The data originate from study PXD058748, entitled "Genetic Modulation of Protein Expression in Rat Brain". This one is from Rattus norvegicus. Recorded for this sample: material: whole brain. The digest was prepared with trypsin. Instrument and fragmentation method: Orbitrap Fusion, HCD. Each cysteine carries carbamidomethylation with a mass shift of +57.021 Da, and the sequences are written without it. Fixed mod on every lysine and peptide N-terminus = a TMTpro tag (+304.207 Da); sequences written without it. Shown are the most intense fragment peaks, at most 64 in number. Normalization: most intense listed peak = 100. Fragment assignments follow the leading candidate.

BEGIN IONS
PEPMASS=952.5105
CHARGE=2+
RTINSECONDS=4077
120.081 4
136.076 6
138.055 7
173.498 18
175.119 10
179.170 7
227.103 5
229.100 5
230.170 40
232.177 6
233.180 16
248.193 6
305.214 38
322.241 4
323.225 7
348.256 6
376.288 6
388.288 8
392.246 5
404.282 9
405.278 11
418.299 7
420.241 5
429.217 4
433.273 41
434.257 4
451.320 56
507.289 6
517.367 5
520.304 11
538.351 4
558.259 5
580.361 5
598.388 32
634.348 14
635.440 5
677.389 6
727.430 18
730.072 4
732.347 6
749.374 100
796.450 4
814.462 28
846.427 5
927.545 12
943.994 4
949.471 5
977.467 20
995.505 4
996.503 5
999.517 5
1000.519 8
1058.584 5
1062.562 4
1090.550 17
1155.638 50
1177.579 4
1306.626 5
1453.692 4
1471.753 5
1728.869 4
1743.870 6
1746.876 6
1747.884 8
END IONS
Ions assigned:
- 451.320: y1 +K
- 598.388: y2 +F
- 727.430: y3 +E
- 814.462: y4 +S
- 927.545: y5 +L
- 1058.584: y6 +M
- 1155.638: y7 +P
- 1471.753: y10 +SND
- 433.273: b1 +Q
- 520.304: b2 +S
- 634.348: b3 +N
- 749.374: b4 +D
- 846.427: b5 +P
- 977.467: b6 +M
- 1090.550: b7 +L
- 1177.579: b8 +S
- 1306.626: b9 +E
- 1453.692: b10 +F
- 796.450: y4-H2O
- 732.347: b4-NH3
- 405.278: a1
- 949.471: a6
- 1062.562: a7
- 943.994: precursor-NH3++
- 229.100: PM internal
- 429.217: PMLS internal
- 558.259: PMLSE internal
- 120.081: immonium F
- 305.214: tag ion
Leading candidate: QSNDPMLSEFK (99%)
Elemental formula: C71[13C]14H136N16[15N]4O26S
Calculated monoisotopic mass: 1903.0006 Da
Mass error: +3.0 ppm
Source protein: Rho guanine nucleotide exchange factor 1 (Arhgef1, Q9Z1I6)
Measured neutral mass: 1903.006 Da
Order not shown by the fragments: none